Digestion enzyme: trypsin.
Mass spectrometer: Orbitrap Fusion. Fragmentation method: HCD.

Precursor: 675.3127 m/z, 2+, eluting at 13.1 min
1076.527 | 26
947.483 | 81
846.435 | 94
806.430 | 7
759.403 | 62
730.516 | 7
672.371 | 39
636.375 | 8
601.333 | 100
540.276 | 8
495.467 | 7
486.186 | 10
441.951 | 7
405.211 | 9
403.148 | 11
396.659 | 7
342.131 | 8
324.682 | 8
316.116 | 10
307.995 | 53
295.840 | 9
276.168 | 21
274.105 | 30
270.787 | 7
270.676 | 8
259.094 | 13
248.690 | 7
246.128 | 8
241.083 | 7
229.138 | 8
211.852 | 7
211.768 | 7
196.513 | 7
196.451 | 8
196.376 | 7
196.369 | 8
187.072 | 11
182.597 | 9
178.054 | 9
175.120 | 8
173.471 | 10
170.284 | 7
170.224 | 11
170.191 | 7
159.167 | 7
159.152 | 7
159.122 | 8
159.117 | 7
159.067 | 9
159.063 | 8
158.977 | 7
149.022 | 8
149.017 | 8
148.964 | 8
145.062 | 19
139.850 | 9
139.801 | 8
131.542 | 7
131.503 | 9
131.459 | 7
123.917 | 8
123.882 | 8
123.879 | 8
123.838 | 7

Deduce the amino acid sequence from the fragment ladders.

In neutral form, the 2+ precursor at m/z 675.3127 has a mass of 1348.611 Da.

y series, read from the C-terminus, starting from water plus a proton (19.018):
y1 175.120: +156.102 = R
y2 276.168: +101.048 = T
y3 405.211: +129.043 = E
y5 601.333: +196.122 = possibly P + V
y6 672.371: +71.038 = A
y7 759.403: +87.032 = S
y8 846.435: +87.032 = S
y9 947.483: +101.048 = T
y10 1076.527: +129.044 = E
Remaining mass between the last y ion and MH+: 273.09 = a stretch of undetermined residues

b ions, from the N-terminus, starting at a proton (1.007):
b2 145.062: +144.055 = possibly G + S
b3 274.105: +129.043 = E
b4 403.148: +129.043 = E

Combined: [144.055]EETSSA[196.122]ETR. These steps give only the mass of each gap.

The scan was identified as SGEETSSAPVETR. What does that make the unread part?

144.055 Da is SG, whose residues add up to 144.053.
196.122 Da is PV, whose residues add up to 196.121.
The peptide's calculated mass is 1348.611 Da.

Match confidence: near certain
Ions assigned:
- y5, 601.33
- y8, 846.44
- y9, 947.48
- y7, 759.40
- y6, 672.37
- b3, 274.11
- y10, 1076.53
- y2, 276.17
- b2, 145.06
- internal EE, 259.09
- internal GE, 187.07
- b4, 403.15
- internal GEE, 316.12
- b5-H2O, 486.19
- y3, 405.21
- y1, 175.12
- internal EE-H2O, 241.08